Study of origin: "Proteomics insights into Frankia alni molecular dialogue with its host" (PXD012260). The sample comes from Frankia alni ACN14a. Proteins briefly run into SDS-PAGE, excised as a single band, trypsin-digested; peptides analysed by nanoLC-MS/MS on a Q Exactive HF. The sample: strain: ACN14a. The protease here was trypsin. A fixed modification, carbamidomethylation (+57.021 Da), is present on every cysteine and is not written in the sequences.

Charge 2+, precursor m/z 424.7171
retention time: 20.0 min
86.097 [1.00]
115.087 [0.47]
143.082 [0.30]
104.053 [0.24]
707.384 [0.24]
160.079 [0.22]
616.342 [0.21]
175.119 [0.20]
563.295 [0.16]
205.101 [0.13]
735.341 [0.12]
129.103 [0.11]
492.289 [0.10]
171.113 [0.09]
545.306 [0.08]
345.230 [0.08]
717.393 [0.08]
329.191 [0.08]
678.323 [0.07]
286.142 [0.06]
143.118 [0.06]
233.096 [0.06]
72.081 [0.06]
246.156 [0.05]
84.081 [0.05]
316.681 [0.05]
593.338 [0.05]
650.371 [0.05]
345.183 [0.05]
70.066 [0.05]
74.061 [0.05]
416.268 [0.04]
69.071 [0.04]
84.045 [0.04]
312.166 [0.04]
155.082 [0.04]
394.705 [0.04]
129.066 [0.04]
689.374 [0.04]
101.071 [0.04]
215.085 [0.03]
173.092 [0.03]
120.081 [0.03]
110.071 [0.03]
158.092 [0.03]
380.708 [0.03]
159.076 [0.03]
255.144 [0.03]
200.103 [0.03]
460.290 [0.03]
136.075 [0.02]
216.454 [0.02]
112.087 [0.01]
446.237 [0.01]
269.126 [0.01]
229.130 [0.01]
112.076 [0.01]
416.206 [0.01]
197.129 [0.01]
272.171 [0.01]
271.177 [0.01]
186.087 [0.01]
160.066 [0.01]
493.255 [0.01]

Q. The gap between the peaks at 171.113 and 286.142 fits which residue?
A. Measured gap 115.029 versus residue mass 115.027: a match to aspartate (D).

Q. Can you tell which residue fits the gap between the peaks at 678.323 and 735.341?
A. The difference is 57.018, which corresponds to glycine (G), residue mass 57.021.

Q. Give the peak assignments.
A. 175.119 is y1, 272.171 is y2, 329.191 is y3, 563.295 is y5, 678.323 is y6, 735.341 is y7, 171.113 is b2, 286.142 is b3, 158.092 is y1-NH3, 255.144 is y2-NH3, 312.166 is y3-NH3, 143.118 is a2, 416.206 is p-NH3++, 70.066 is immonium P, 86.097 is immonium L/I, 112.087 is immonium R-NH3, 136.075 is immonium Y

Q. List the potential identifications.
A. IGDAYGPR
Confidence: near certain
Another precursor seems to contribute: AAGGTFVAR/2 at m/z 425.23, with 143.082 is b2, 200.103 is b3, 246.156 is y2, 492.289 is y4, 593.338 is y5, 707.384 is y7